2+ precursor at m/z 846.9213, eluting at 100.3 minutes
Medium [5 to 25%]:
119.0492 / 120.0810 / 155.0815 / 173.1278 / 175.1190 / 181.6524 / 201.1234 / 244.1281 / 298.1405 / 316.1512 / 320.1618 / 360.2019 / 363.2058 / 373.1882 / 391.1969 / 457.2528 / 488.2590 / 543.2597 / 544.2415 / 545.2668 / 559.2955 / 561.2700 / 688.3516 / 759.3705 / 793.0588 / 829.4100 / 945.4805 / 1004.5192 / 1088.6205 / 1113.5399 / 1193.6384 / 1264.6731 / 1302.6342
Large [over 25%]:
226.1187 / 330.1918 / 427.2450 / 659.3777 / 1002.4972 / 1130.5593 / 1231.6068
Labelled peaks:
175.1190: y1+ +R
360.2019: y3+ +AN
488.2590: y4+ +Q
559.2955: y5+ +A
759.3705: y7+ +AE
945.4805: y9+ +VS
1002.4972: y10+ +G
1130.5593: y11+ +Q
1231.6068: y12+ +T
1302.6342: y13+ +A
244.1281: b3+ +ATA
391.1969: b4+ +F
1113.5399: y11-NH3+
155.0815: b2-H2O+
226.1187: b3-H2O+
373.1882: b4-H2O+
545.2668: b6-H2O+
829.4100: b9-H2O+
363.2058: a4+
320.1618: internal TAF
120.0810: Imm-F
First choice: ATAFATQGVSAEAQANR (prob. 99%)
Formula: C70H113N23O26
Calculated mass: 1691.8227 Da
Mass error: +3.2 ppm
Backbone bonds with an ion: 11 of 16
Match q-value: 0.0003
Species: Mycobacterium tuberculosis

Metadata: The analysed material came from Mycobacterium tuberculosis H37Rv. enzyme=trypsin. Spectra from Orbitrap Eclipse.